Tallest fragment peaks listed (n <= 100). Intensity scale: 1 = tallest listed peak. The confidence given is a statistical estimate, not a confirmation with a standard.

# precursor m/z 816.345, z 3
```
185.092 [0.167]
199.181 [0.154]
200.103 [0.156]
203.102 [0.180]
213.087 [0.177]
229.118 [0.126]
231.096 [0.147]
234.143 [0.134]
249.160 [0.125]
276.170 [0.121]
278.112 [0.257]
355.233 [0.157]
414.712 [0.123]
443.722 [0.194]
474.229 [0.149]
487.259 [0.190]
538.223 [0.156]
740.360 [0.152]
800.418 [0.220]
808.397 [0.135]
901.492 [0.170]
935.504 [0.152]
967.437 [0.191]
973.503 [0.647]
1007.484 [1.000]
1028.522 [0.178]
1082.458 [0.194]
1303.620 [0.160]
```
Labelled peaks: 967.437 is y8, 1082.458 is y9, 231.096 is b2, 538.223 is b5, 213.087 is b2-H2O, 203.102 is a2
Possible peptides:
- TEGSYIYEQFM[Oxidation]DTDNFEDVK | 0.60
Precursor neutral mass: 2446.013 Da

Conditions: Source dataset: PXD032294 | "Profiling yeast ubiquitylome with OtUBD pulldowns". Derived from Saccharomyces cerevisiae. Recorded for this sample: material: whole cell lysate, affinity pulldown eluate; medium: YPD; time: mid-exponential phase. The proteins underwent trypsin digestion. Instrument used: Q Exactive.